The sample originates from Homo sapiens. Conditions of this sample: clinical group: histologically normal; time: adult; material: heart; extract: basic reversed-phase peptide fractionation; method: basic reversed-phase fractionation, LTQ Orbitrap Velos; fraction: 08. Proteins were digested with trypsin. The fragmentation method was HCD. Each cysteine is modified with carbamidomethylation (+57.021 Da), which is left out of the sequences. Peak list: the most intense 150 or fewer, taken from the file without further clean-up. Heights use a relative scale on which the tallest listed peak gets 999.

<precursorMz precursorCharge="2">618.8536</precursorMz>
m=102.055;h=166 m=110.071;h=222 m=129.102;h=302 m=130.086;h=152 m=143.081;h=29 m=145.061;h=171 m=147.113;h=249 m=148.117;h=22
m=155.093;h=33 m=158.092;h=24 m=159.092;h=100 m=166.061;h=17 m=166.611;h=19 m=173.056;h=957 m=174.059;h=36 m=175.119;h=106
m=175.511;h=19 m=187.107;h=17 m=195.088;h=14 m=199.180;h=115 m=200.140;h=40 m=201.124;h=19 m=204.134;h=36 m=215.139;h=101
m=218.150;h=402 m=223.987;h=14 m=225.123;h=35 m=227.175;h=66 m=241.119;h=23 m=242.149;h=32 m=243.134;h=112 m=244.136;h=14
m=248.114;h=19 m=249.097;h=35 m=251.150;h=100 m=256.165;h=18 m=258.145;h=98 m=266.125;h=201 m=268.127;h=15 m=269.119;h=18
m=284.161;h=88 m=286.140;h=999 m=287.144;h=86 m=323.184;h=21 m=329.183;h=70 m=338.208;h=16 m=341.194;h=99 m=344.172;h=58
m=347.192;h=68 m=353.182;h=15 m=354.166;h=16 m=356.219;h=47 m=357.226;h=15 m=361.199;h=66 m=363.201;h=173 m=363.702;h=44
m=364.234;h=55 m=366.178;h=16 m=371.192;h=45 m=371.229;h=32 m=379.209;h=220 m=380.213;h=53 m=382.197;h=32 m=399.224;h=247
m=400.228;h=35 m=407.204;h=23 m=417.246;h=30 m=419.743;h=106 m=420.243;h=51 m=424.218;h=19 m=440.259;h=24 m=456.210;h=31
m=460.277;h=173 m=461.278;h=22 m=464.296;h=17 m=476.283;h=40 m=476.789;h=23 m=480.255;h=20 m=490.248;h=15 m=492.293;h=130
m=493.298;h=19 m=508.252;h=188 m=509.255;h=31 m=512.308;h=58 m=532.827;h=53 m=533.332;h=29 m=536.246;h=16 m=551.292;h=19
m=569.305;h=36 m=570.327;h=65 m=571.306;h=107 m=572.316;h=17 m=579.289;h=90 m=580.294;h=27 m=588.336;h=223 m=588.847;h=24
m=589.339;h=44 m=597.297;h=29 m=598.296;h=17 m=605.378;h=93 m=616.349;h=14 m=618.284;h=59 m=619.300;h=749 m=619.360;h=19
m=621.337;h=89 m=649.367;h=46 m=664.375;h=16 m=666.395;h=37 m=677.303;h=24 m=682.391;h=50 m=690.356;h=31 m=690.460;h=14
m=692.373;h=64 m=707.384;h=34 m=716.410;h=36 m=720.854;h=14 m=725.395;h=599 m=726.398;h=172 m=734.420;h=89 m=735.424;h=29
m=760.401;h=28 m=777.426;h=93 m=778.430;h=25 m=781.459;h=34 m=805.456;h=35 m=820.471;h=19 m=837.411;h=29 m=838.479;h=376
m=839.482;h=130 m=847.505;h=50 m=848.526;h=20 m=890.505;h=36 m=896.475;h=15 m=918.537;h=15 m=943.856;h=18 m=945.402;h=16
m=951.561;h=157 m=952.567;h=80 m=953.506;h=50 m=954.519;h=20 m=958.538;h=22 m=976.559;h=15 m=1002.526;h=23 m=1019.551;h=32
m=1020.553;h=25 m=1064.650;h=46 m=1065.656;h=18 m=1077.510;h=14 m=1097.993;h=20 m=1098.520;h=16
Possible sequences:
  [Carbamyl]-ELLIHQLEAK, firm
Modifications: carbamylation on the N-terminus
Explained intensity: 73%
Organism: Homo sapiens
Measured neutral mass: 1235.693 Da
What each peak is: {"102.055": "imm. E", "110.071": "imm. H", "129.102": "y1-H2O+", "130.086": "y1-NH3+", "145.061": "a1+", "147.113": "y1+", "148.117": "y1+ M+1", "173.056": "b1+", "174.059": "b1+ M+1", "199.180": "LL-CO internal", "200.140": "y2-H2O+", "201.124": "y2-NH3+", "215.139": "LE-CO internal", "218.150": "y2+", "225.123": "LE-H2O internal", "227.175": "LL internal", "242.149": "QL internal", "243.134": "LE internal", "244.136": "LE internal M+1", "251.150": "IH internal", "258.145": "a2+", "266.125": "HQ internal", "268.127": "b2-H2O+", "286.140": "b2+", "287.144": "b2+ M+1", "329.183": "y3-H2O+", "347.192": "y3+", "353.182": "QLE-H2O internal", "363.201": "y6++", "363.702": "y6++ M+1", "364.234": "LIH internal", "371.192": "QLE internal", "371.229": "a3+", "379.209": "IHQ internal", "380.213": "IHQ internal M+1", "399.224": "b3+", "400.228": "b3+ M+1", "419.743": "y7++", "420.243": "y7++ M+1", "460.277": "y4+", "461.278": "y4+ M+1", "476.283": "y8++", "476.789": "y8++ M+1", "492.293": "LIHQ internal", "493.298": "LIHQ internal M+1", "508.252": "HQLE internal", "509.255": "HQLE internal M+1", "512.308": "b4+", "532.827": "y9++", "533.332": "y9++ M+1", "570.327": "y5-H2O+", "571.306": "y5-NH3+", "588.336": "y5+", "589.339": "y5+ M+1", "649.367": "b5+", "707.384": "y6-H2O+", "725.395": "y6+", "726.398": "y6+ M+1", "760.401": "b6-NH3+", "777.426": "b6+", "778.430": "b6+ M+1", "820.471": "y7-H2O+", "838.479": "y7+", "839.482": "y7+ M+1", "890.505": "b7+", "951.561": "y8+", "952.567": "y8+ M+1", "1002.526": "b8-NH3+", "1019.551": "b8+", "1020.553": "b8+ M+1", "1064.650": "y9+", "1065.656": "y9+ M+1"}